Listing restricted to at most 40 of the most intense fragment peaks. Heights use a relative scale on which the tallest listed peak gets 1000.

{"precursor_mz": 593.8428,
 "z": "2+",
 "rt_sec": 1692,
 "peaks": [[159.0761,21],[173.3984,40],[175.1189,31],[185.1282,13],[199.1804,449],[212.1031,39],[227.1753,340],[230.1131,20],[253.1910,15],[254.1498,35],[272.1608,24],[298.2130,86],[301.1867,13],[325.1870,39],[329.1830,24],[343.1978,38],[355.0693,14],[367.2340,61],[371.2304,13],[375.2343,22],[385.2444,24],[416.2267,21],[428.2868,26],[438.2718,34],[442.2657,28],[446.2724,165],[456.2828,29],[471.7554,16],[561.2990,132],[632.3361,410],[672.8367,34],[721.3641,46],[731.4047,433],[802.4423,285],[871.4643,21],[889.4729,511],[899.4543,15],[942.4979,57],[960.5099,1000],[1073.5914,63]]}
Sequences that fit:
1) LLASAVAN[+0.9840]ATVR, probability 99%
PTMs: deamidation on N8
Elemental formula: C51H91N15O17
Matched intensity: 94%
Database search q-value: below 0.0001
From protein: Large ribosomal subunit protein uL22 (rplV, A0A0D8FYR1)
Residues: 57-68
Organism: Ferrimicrobium acidiphilum
Assigned peaks: 175.1189 y1, 375.2343 y3, 446.2724 y4, 561.2990 y5, 632.3361 y6, 731.4047 y7, 802.4423 y8, 889.4729 y9, 960.5099 y10, 1073.5914 y11, 227.1753 b2, 298.2130 b3, 385.2444 b4, 456.2828 b5, 871.4643 y9-H2O, 942.4979 y10-H2O, 471.7554 y10-H2O^2, 367.2340 b4-H2O, 438.2718 b5-H2O, 199.1804 a2, 428.2868 a5, 159.0761 internal AS, 185.1282 internal LA, 212.1031 internal ASA-H2O, 230.1131 internal ASA, 254.1498 internal LAS-H2O, 272.1608 internal LAS, 329.1830 internal ASAV, 343.1978 internal LASA

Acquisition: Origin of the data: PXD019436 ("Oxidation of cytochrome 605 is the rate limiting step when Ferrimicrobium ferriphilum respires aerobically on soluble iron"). The sample analysed here came from Ferrimicrobium acidiphilum DSM 19497. Sample conditions: run type: fraction series; strain: DSM 19497; material: cells; fraction: basic reverse phase fraction 10. Digestion was done with trypsin. The spectra come from Orbitrap Fusion, and fragmentation was by HCD.